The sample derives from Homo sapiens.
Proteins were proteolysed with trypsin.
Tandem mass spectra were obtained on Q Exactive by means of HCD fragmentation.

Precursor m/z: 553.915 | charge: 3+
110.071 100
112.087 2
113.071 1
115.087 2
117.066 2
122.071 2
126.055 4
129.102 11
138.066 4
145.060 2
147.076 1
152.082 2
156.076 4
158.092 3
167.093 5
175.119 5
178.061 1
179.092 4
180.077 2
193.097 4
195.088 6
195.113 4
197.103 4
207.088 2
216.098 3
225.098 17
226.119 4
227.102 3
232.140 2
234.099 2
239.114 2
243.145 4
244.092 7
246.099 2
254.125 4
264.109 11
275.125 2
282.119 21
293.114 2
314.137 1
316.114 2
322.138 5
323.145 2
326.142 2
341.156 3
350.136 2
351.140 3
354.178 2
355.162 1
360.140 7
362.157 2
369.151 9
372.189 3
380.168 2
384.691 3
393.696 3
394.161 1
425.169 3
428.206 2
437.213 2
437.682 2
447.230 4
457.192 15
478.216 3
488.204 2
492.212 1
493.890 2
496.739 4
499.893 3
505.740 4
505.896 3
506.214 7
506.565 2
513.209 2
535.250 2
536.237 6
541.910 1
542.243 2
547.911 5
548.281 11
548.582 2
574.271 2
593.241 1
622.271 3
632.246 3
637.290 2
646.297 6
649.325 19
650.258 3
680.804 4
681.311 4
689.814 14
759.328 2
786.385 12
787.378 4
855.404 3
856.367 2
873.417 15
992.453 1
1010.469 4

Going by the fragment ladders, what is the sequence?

Taking the precursor at m/z 553.915 with its charge of 3+, we get a neutral mass of 1658.723 Da.

Starting from water plus a proton (19.018), the y series reads from the C-terminus:
y1 175.119: +156.101 = R
y2 232.140: +57.021 = G
y4 447.230: +215.090 = a gap that fits N + T, or Q + S (order open)
y5 548.281: +101.051 = T
y6 649.325: +101.044 = T
y7 786.385: +137.060 = H
y8 873.417: +87.032 = S
y9 1010.469: +137.052 = H
Gap between the last y ion and the whole peptide (MH+): 649.26 = an open gap

b series, read from the N-terminus, beginning at a proton (1.007):
b2 145.060: +144.053 = a gap that fits G + S (order open)
b3 282.119: +137.059 = H
b4 369.151: +87.032 = S
b6 513.209: +144.058 = a gap that fits G + S (order open)
b7 650.258: +137.049 = H

These steps get as far as <gap 144.053>HS<gap 144.058>HHSHTT<gap 215.090>GR, leaving the gaps open.

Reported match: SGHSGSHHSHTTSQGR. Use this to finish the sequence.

SG accounts for the 144.053 gap (calc. 144.053).
GS accounts for the 144.058 gap (calc. 144.053).
SQ accounts for the 215.090 gap (calc. 215.091).
Calculated mass 1658.726 Da; observed 1658.723 Da.

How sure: 99%
Ions assigned: imm(H) = 110.071 | imm(R-NH3) = 112.087 | a2 = 117.066 | b2 = 145.060 | y1-NH3 = 158.092 | GH-CO internal = 167.093 | y1 = 175.119 | GH internal = 195.088 | HS-CO internal = 197.103 | HS-H2O internal = 207.088 | SQ internal = 216.098 | HS internal = 225.098 | y2 = 232.140 | HT internal = 239.114 | a3 = 254.125 | b3-H2O = 264.109 | HH internal = 275.125 | b3 = 282.119 | a4 = 341.156 | b4-H2O = 351.140 | SHH internal = 362.157 | b4 = 369.151 | y7-H2O++ = 384.691 | y7++ = 393.696 | b8++ = 394.161 | y8-H2O++ = 428.206 | y8++ = 437.213 | b9++ = 437.682 | y4 = 447.230 | y9-H2O++ = 496.739 | y9++ = 505.740 | y14+++ = 505.896 | b10++ = 506.214 | b6 = 513.209 | precursor-H2O+++ = 547.911 | y5 = 548.281 | y10++ = 574.271 | a7 = 622.271 | b7-H2O = 632.246 | y12-H2O++ = 637.290 | y12++ = 646.297 | y6 = 649.325 | b7 = 650.258 | y13-H2O++ = 680.804 | y13-H2O++ isotope = 681.311 | y13++ = 689.814 | y7 = 786.385 | y8-H2O = 855.404 | y8 = 873.417 | y9 = 1010.469